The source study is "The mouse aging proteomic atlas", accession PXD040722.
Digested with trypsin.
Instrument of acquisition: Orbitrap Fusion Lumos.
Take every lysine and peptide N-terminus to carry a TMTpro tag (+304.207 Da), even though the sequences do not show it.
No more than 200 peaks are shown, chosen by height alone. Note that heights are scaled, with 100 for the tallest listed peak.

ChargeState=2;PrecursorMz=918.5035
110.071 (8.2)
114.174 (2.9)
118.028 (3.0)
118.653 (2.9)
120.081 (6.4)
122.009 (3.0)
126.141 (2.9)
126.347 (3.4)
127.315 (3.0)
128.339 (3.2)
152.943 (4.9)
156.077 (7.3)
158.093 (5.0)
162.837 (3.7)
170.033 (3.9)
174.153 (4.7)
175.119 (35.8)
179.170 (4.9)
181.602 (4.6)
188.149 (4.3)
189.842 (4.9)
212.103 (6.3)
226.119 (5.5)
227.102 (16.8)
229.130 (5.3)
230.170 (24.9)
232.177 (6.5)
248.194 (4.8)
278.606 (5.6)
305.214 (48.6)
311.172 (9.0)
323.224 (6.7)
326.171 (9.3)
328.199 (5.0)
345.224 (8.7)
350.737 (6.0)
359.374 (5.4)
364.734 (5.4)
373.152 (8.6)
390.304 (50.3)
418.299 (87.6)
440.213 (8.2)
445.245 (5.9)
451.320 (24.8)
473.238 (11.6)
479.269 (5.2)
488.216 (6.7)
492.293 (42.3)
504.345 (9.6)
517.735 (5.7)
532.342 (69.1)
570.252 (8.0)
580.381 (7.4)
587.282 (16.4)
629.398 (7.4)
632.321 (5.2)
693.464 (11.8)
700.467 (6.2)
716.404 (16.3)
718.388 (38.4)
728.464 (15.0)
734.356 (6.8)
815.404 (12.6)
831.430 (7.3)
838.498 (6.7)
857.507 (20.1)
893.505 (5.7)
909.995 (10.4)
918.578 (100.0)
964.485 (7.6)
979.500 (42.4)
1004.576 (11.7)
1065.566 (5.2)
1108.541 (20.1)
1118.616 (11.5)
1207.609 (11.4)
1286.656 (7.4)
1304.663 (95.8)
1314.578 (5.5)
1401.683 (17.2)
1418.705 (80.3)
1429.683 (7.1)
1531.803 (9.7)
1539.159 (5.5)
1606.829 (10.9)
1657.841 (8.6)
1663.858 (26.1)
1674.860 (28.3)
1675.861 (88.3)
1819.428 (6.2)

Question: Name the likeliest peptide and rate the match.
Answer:
1. INPVEFNPEFVAR, probability 99%

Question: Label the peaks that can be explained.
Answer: 120.08 -> F immonium | 158.09 -> y1-NH3 | 175.12 -> y1 | 212.10 -> internal NP | 227.10 -> internal PE | 229.13 -> y2-NH3 | 305.21 -> whole tag | 311.17 -> internal NPV | 326.17 -> internal PVE | 328.20 -> y3-NH3 | 345.22 -> y3 | 390.30 -> a1 | 418.30 -> b1 | 440.21 -> internal NPVE | 473.24 -> internal PVEF | 488.22 -> internal EFNP | 492.29 -> y4 | 504.35 -> a2 | 532.34 -> b2 | 587.28 -> internal PVEFN | 629.40 -> b3 | 700.47 -> a4 | 718.39 -> y6 | 728.46 -> b4 | 815.40 -> y7-NH3 | 857.51 -> b5 | 910.00 -> p-NH3++ | 979.50 -> y8 | 1004.58 -> b6 | 1108.54 -> y9 | 1118.62 -> b7 | 1207.61 -> y10 | 1286.66 -> y11-H2O | 1304.66 -> y11 | 1401.68 -> y12-NH3 | 1418.71 -> y12

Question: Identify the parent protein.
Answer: Multifunctional methyltransferase subunit TRM112-like protein (Trmt112, Q9DCG9), residues 32 to 44.

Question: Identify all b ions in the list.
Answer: b1, b2, b3, b4, b5, b6 and b7.

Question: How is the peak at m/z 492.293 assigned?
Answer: m/z 492.293 is due to y4, that is, the last 4 residues (FVAR), charge 1+.